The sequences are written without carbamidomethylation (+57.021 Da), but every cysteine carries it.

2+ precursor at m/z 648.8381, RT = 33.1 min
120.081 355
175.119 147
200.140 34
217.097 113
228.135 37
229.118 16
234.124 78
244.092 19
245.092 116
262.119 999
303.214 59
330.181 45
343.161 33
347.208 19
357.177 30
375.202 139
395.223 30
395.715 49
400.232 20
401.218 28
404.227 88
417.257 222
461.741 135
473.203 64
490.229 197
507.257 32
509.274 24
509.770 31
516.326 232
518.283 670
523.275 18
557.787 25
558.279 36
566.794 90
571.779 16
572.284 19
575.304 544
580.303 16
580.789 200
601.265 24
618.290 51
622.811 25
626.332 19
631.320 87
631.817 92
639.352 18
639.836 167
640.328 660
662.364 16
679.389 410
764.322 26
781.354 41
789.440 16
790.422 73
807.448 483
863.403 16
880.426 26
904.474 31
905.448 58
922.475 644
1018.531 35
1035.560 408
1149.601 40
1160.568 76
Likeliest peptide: FNLDQYVNKR (0.99)
Mods: none
Molecular formula: C58H89N17O17
Calculated mass: 1295.6622 Da
Error: -0.5 ppm
Intensity explained: 89%
Cleavages seen: 9 of 9
Precursor neutral mass: 1295.662 Da
Stretches of unproven order: none
Peak labels:
175.12,y1 +R
303.21,y2 +K
417.26,y3 +N
516.33,y4 +V
679.39,y5 +Y
807.45,y6 +Q
404.23,y6++
922.48,y7 +D
461.74,y7++
1035.56,y8 +L
518.28,y8++
1149.60,y9 +N
575.30,y9++
262.12,b2 +FN
375.20,b3 +L
490.23,b4 +D
618.29,b5 +Q
781.35,b6 +Y
880.43,b7 +V
400.23,y3-NH3
662.36,y5-NH3
790.42,y6-NH3
395.72,y6-NH3++
905.45,y7-NH3
1018.53,y8-NH3
509.27,y8-H2O++
509.77,y8-NH3++
566.79,y9-NH3++
245.09,b2-NH3
473.20,b4-NH3
601.27,b5-NH3
764.32,b6-NH3
234.12,a2
347.21,a3
639.84,p-H2O++
640.33,p-NH3++
200.14,internal-NL-CO
228.14,internal-NL
229.12,internal-LD
244.09,internal-DQ
343.16,internal-NLD
357.18,internal-LDQ
120.08,Imm-F

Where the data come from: Fragmentation by HCD. Material: synthetic peptides.